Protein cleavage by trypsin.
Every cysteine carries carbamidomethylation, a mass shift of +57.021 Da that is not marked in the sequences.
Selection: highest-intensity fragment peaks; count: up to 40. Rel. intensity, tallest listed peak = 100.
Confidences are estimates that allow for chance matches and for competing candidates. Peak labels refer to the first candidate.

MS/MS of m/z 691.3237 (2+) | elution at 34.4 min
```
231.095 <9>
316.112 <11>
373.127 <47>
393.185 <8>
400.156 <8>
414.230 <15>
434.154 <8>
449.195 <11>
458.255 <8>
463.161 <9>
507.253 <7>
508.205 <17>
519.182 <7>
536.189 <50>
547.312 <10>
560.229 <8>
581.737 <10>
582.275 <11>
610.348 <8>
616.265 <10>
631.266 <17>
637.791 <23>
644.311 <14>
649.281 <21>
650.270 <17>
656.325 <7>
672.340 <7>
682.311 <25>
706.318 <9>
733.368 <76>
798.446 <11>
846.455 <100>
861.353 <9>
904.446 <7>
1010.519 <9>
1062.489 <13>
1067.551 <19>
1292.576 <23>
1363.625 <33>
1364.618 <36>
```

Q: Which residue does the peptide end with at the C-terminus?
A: A (alanine).

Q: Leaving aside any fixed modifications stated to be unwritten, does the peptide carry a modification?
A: No modifications to list.

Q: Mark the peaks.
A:
231.095	internal TE
316.112	b3+
373.127	b4+
414.230	internal GEKV
458.255	internal EKVT
536.189	b5+
547.312	y5+
582.275	b11++
631.266	b6-H2O+
637.791	b12-H2O++
649.281	b6+
682.311	precursor-H2O++
706.318	b7+
733.368	y7+
846.455	y8+
1062.489	b10+
1292.576	b12+

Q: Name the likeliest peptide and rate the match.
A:
1. DAEGYLGEKVTEA [near certain]

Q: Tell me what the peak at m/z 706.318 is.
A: m/z 706.318 is identified as b7+, representing the first 7 residues (DAEGYLG), charge 1+.